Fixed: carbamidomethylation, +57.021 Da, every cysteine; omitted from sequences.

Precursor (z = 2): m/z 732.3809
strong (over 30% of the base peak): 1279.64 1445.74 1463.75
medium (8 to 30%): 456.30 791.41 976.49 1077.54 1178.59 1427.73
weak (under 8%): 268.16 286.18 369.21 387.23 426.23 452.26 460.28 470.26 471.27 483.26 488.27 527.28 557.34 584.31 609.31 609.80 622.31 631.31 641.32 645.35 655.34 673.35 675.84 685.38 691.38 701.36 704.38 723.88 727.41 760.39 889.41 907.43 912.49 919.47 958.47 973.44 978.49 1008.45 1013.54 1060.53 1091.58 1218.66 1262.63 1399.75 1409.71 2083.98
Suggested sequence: LATTTGQSM[+15.9949]TPIAR
Match confidence: very high
Modified residues: oxidation on M9 | Elemental formula: C60H106N18O22S | Error: +1.5 ppm | Share of listed intensity explained: 74% | Backbone bonds with an ion: 10 of 13 | Observed mass: 1462.747 Da | Order not shown by the fragments: P11-R14
Annotation:
ion	m/z
p+	1463.75
y_12+	1279.64
y_9+	976.49
y_10+	1077.54
y_7+	791.41
y_11+	1178.59
y_4+	456.30
y_5+	557.34
y_6+	704.38
y_8+	919.47
y_13++	675.84
b_7+	673.35
b_4-H2O+	369.21
y_7-CH4SO+	727.41
y_12-H2O++	631.31
y_9-CH4SO+	912.49
b_5-H2O+	470.26
y_9-H2O+	958.47
b_7-H2O+	655.34
b_5+	488.27
y_10-CH4SO+	1013.54
b_6-H2O+	527.28
p-NH3++	723.88
b_8+	760.39
b_9+	907.43
b_9-H2O+	889.41
b_4+	387.23
b_3-H2O+	268.16
b_3+	286.18

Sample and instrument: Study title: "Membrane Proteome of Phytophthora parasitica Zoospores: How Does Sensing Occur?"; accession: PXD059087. The sample was obtained from Phytophthora nicotianae. The protease used was trypsin. Acquisition instrument: timsTOF Pro.